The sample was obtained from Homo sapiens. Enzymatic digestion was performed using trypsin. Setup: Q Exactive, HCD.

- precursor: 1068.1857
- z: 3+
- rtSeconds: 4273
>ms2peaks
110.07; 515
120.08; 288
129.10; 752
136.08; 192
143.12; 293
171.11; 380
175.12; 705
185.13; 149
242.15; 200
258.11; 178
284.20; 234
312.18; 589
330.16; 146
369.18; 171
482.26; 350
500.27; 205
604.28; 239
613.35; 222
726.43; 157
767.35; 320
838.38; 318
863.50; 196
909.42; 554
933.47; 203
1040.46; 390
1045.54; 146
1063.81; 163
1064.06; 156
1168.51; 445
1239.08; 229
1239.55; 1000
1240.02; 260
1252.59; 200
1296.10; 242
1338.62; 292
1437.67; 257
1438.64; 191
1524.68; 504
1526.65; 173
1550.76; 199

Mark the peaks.
imm H = 110.07, imm Y = 136.08, a2 = 143.12, b2 = 171.11, y1 = 175.12, int. QL = 242.15, b3 = 284.20, y2 = 312.18, int. LSE = 330.16, b5-H2O = 482.26, b5 = 500.27, y4 = 604.28, b6 = 613.35, b7 = 726.43, y5 = 767.35, y6 = 838.38, b8 = 863.50, y7 = 909.42, y8 = 1040.46, y9 = 1168.51, y21 2+ = 1239.08, y10 = 1239.55, b11 = 1252.59, y11 = 1338.62, b13 = 1437.67, y13 = 1524.68, b14 = 1550.76

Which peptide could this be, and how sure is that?
GLLSELLHNC(+57.02)DGQLKGEVAQMAAYYEHR [99%]

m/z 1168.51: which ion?
Peak m/z 1168.51 -> y9: the last 9 residues (QMAAYYEHR), charge 1+.

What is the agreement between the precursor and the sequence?
The theoretical value, m/z 1068.1851, yields a relative error of +0.5 ppm.

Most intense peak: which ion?
The peak at m/z 1239.55 is y10: the last 10 residues (AQMAAYYEHR), charge 1+.

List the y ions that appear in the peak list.
y1, y2, y4, y5, y6, y7, y8, y9, y10, y11, y13 and y21.